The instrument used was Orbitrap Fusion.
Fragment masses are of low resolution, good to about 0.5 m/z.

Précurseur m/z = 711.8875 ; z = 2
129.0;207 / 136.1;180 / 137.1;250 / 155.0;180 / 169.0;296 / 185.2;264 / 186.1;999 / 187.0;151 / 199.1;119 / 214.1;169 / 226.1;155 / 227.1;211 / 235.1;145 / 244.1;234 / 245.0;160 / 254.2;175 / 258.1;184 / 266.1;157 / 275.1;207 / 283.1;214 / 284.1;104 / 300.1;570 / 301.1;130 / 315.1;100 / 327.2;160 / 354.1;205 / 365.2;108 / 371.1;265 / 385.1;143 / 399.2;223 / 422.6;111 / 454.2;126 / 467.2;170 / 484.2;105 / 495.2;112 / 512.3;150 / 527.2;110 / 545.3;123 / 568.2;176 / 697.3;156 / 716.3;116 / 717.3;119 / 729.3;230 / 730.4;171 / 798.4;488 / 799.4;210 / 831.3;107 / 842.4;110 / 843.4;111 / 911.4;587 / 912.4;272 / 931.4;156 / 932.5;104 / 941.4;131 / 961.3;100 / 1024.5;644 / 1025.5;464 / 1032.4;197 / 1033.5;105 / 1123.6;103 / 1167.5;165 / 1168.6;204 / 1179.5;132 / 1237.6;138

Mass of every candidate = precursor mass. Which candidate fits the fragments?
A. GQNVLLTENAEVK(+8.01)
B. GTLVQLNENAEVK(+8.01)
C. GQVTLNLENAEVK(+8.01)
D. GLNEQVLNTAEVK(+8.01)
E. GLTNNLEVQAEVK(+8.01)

Best fit: A

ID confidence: near certain, 99%
Labelled peaks:
y1: 155.0
y2: 254.2
y4: 454.2
y5: 568.2
y6: 697.3
y7: 798.4
y8: 911.4
y9: 1024.5
y10: 1123.6
y11: 1237.6
b2: 186.1
b3: 300.1
b4: 399.2
b5: 512.3
y1-H2O: 137.1
y3-H2O: 365.2
b2-NH3: 169.0
b3-NH3: 283.1
b5-NH3: 495.2
a4: 371.1
a5: 484.2
a9: 941.4
y7 M+1: 799.4
y8 M+1: 912.4
y9 M+1: 1025.5